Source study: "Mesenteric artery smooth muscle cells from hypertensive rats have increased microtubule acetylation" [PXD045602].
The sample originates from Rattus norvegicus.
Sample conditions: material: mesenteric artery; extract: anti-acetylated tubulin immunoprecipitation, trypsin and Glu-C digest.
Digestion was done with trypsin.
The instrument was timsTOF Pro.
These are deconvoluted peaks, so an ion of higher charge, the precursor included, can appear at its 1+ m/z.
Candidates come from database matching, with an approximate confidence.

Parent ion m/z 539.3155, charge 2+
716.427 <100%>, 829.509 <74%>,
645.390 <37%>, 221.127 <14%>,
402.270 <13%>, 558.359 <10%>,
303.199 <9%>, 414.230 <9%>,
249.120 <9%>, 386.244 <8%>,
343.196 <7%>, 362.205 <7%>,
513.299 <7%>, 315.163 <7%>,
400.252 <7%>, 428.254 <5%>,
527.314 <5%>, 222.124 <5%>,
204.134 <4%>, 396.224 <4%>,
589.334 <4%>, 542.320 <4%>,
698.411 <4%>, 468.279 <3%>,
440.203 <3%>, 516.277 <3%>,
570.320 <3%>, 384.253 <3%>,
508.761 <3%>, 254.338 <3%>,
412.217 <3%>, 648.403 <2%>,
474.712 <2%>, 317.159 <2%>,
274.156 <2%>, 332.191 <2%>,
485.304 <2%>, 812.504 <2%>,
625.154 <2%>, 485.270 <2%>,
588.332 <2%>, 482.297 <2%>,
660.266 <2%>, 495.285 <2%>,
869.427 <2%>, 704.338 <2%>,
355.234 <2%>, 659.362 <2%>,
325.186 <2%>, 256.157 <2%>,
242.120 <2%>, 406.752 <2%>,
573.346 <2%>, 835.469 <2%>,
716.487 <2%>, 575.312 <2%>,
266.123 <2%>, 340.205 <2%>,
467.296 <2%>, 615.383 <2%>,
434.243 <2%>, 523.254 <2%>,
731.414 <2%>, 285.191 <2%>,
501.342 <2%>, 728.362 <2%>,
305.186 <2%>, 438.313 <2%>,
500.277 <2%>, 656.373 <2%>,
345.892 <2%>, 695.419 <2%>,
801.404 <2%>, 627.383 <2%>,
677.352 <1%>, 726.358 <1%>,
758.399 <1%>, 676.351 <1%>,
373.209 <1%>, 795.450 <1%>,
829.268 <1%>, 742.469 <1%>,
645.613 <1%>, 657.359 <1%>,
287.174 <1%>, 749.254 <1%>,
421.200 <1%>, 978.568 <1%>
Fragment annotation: {"716.427": "y8", "829.509": "y9", "645.390": "y7", "221.127": "a2", "402.270": "y4", "558.359": "y6", "303.199": "y3", "249.120": "b2", "343.196": "int. SGVV", "362.205": "b3", "315.163": "int. ASGV", "204.134": "y2", "698.411": "y8-H2O", "355.234": "int. GVVV", "285.191": "y3-H2O", "501.342": "y5", "627.383": "y7-H2O"}
Rank 1: TFIASGVVVGK
Estimated confidence: secure
Elemental formula: C50H84N12O14
Backbone bonds with an ion: 8 of 10
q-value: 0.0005
Measured neutral mass: 1076.616 Da
Residues the ladder does not order: T1-F2, G10-K11